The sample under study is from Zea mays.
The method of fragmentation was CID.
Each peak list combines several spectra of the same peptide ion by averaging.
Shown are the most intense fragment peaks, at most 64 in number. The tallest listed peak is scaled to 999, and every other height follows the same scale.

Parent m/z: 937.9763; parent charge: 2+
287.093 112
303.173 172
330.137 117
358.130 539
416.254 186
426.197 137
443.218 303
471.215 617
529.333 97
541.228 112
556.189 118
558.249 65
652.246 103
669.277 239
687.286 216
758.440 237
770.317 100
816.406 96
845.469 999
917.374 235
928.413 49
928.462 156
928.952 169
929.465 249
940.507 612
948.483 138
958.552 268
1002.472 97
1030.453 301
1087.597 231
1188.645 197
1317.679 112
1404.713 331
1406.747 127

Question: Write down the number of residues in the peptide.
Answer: It contains 17 residues.

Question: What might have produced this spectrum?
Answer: DGNAISETEISTQLLQR, 0.99

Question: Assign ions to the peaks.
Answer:
845.469 → y7
471.215 → b5
358.130 → b4
1404.713 → y12
443.218 → a5
1030.453 → b10
958.552 → y8
929.465 → precursor-H2O^2+ 13C
669.277 → b7-H2O
758.440 → y6
917.374 → b9
1087.597 → y9
687.286 → b7
1188.645 → y10
416.254 → y3
303.173 → y2
928.952 → precursor-H2O^2+
330.137 → a4
1317.679 → y11
287.093 → b3
770.317 → b8-H2O
1002.472 → a10
529.333 → y4
558.249 → b6

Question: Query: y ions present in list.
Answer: y2, y3, y4, y6, y7, y8, y9, y10, y11 and y12.